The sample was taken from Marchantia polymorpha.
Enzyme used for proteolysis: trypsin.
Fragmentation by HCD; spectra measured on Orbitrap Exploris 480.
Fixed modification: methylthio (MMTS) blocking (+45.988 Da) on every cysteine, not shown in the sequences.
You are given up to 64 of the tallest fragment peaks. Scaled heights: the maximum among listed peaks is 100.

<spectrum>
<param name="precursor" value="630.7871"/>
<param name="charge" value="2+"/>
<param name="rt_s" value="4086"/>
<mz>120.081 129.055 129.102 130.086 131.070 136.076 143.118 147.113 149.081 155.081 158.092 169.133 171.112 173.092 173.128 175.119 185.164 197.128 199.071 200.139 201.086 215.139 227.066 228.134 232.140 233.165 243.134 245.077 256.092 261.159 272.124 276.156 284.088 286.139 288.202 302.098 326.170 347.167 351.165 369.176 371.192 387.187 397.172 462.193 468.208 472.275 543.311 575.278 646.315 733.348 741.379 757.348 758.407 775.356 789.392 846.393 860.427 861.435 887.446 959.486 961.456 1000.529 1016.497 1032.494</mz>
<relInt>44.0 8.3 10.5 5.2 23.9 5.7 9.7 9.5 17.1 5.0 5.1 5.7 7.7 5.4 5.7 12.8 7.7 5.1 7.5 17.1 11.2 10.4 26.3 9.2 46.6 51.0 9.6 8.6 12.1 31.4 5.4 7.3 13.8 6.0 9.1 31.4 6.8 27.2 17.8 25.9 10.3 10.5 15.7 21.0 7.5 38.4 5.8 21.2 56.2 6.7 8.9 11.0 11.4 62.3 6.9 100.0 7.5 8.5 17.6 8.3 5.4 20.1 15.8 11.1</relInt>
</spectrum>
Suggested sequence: EDGLAEAIDDGR, probability 0.99
Error: -2.6 ppm
Protein: Tr-type G domain-containing protein (AXG93_1040s1360, A0A176VGF7)
Taxon: Marchantia polymorpha
Measured neutral mass: 1259.560 Da
Peptide ends: one end was not made by the enzyme
Annotation: y8 at 846.393; y7 at 775.356; y6 at 646.315; y2 at 232.140; b3 at 302.098; y3 at 347.167; b2-18 at 227.066; y5 at 575.278; y4 at 462.193; y10 at 1016.497; b4-18 at 397.172; b3-18 at 284.088; y1 at 175.119; int(AE) at 201.086; y7-18 at 757.348; int(GLAE) at 371.192; int(GL-28) at 143.118; b2 at 245.077; y9 at 959.486; int(GL) at 171.112; b5-18 at 468.208; int(DGL) at 286.139; int(AE-28) at 173.092; int(AEA) at 272.124; y1-17 at 158.092